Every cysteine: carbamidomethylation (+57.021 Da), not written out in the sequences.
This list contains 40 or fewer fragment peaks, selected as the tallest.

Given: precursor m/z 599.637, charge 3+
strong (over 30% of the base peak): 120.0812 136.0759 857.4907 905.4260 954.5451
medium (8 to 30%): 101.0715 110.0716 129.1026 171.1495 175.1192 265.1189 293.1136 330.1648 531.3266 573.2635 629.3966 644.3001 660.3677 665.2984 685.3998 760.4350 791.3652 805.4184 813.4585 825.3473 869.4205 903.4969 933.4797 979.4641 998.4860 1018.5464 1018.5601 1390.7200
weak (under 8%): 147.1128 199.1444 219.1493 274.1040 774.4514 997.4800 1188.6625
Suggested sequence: GHGSSQSTTPPMVILER
ID confidence: probable
Lower-ranked matches: n/a
Monoisotopic mass: 1795.8887 Da
Matched intensity: 32%
Bonds covered: 5 of 16
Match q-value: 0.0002
From protein: Phosphatidylinositol 4-phosphate 5-kinase (Tb07.21H15.560, Q57XR1)
Position in protein: 587-603
Species: Trypanosoma brucei
Residues the ladder does not order: G1-T9, V13-E16
Identified fragments: 175.1192 (y1 +R); 629.3966 (y5); 760.4350 (y6 +M); 857.4907 (y7 +P); 954.5451 (y8 +P); 825.3473 (b9-H2O); 101.0715 (immonium Q); 110.0716 (immonium H)

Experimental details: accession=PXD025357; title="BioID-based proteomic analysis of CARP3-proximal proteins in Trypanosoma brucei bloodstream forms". The sample analysed here came from Trypanosoma brucei. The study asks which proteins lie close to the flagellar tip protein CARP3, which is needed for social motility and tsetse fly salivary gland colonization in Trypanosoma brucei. Experimental condition: material: cells; time: bloodstream form. The protein sample was treated with trypsin for digestion. The data come from Q Exactive. Peaks come from MaxQuant's processed lists, in which most multiply charged fragments are given as 1+.